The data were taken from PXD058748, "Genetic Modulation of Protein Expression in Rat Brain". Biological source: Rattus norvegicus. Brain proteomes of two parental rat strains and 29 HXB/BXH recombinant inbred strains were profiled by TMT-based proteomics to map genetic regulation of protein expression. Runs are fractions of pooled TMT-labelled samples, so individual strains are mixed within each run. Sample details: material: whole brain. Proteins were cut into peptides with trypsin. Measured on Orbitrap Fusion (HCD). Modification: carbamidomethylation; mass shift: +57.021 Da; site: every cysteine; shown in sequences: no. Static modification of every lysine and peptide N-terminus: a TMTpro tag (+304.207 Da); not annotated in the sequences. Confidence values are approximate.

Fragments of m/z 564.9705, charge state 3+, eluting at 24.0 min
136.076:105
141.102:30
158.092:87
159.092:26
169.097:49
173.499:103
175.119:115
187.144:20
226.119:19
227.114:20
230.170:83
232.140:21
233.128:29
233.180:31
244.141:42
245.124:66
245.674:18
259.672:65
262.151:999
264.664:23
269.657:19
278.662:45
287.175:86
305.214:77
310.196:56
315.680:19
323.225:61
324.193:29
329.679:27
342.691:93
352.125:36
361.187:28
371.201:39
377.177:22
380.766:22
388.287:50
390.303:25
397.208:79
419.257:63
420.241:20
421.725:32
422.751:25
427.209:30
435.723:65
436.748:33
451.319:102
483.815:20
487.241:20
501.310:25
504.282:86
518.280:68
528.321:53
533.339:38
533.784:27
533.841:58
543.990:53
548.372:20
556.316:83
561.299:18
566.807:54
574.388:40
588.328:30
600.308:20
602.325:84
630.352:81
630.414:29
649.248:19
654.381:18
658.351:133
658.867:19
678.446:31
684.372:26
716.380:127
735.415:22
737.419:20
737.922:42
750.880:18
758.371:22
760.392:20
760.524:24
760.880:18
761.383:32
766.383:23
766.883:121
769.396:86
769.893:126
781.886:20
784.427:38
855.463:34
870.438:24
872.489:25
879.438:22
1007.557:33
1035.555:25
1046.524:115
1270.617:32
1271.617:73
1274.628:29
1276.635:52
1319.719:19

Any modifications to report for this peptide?
No reportable modification.

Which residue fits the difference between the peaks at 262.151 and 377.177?
gap=115.026; residue=aspartate (D); residue mass=115.027

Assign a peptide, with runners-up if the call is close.
GREPGAYPALDSR
Confidence in the match: 99%
Runners-up: n/a

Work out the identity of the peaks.
175.12,y1
262.15,y2
377.18,y3
561.30,y5
658.35,y6
329.68,y6 2+
1046.52,y10
259.67,b2 2+
324.19,b3 2+
872.49,b6
436.75,b6 2+
1035.56,b7
518.28,b7 2+
566.81,b8 2+
602.33,b9 2+
658.87,b10 2+
716.38,b11 2+
158.09,y1-NH3
244.14,y2-H2O
245.12,y2-NH3
501.31,b2-NH3
630.35,b3-NH3
315.68,b3-NH3 2+
784.43,b5-NH3
855.46,b6-NH3
1007.56,a7
141.10,internal PA-CO
169.10,internal PA
226.12,internal PGA
397.21,internal PALD
136.08,immonium Y
305.21,cleaved tag

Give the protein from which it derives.
Secretogranin-1 (Chgb, O35314), residues 418 to 430.